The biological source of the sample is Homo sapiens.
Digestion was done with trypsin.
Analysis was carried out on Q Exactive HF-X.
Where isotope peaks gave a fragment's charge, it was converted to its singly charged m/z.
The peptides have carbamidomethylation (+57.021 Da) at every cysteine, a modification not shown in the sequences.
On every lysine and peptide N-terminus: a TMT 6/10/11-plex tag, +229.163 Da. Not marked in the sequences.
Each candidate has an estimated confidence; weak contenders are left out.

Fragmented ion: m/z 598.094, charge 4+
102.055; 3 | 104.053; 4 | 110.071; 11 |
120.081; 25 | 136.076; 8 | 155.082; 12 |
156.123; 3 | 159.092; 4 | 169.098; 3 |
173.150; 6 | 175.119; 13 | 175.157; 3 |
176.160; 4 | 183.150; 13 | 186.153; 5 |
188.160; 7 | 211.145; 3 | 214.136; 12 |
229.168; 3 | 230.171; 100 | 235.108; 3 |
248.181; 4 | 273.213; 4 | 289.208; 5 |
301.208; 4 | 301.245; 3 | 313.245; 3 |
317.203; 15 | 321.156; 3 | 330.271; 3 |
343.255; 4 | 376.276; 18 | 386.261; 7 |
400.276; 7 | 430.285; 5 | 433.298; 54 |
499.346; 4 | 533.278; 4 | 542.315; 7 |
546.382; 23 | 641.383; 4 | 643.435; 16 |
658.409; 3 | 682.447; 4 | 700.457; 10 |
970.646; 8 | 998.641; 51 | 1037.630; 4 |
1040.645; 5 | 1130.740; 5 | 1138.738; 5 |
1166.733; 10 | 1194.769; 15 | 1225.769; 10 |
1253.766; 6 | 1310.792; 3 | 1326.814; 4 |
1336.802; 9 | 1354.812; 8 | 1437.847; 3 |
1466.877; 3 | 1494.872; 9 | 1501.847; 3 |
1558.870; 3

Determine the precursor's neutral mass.
With 1.00728 as the proton mass, (m/z − 1.00728) × 4 = 2388.347 Da.

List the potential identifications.
- SPQVKPASTM[Oxidation]GMGPLGK (confidence 0.90)
- SPQVKPASTMGM[Oxidation]GPLGK (confidence 0.10)

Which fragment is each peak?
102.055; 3 ? | 104.053; 4 imm M | 110.071; 11 ? |
120.081; 25 ? | 136.076; 8 ? | 155.082; 12 internal-GP |
156.123; 3 ? | 159.092; 4 ? | 169.098; 3 internal-PA |
173.150; 6 ? | 175.119; 13 ? | 175.157; 3 ? |
176.160; 4 ? | 183.150; 13 internal-PL-28 | 186.153; 5 ? |
188.160; 7 ? | 211.145; 3 internal-PL | 214.136; 12 ? |
229.168; 3 ? | 230.171; 100 whole tag | 235.108; 3 ? |
248.181; 4 ? | 273.213; 4 ? | 289.208; 5 a_1 |
301.208; 4 ? | 301.245; 3 ? | 313.245; 3 ? |
317.203; 15 b_1 | 321.156; 3 ? | 330.271; 3 ? |
343.255; 4 ? | 376.276; 18 y_1 | 386.261; 7 a_2 |
400.276; 7 ? | 430.285; 5 ? | 433.298; 54 y_2 |
499.346; 4 ? | 533.278; 4 ? | 542.315; 7 b_3 |
546.382; 23 y_3 | 641.383; 4 b_4 | 643.435; 16 y_4 |
658.409; 3 ? | 682.447; 4 internal-PQVK | 700.457; 10 y_5 |
970.646; 8 a_5 | 998.641; 51 b_5 | 1037.630; 4 ? |
1040.645; 5 ? | 1130.740; 5 ? | 1138.738; 5 a_7 |
1166.733; 10 b_7 | 1194.769; 15 ? | 1225.769; 10 a_8 |
1253.766; 6 b_8 | 1310.792; 3 ? | 1326.814; 4 a_9 |
1336.802; 9 b_9-18 | 1354.812; 8 b_9 | 1437.847; 3 b_10-64 |
1466.877; 3 ? | 1494.872; 9 b_11-64 | 1501.847; 3 b_10 |
1558.870; 3 b_11

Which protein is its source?
Treacle protein (TCOF1, Q13428), residues 503 to 519.

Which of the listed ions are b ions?
b1, b3, b4, b5, b7, b8, b9, b10 and b11.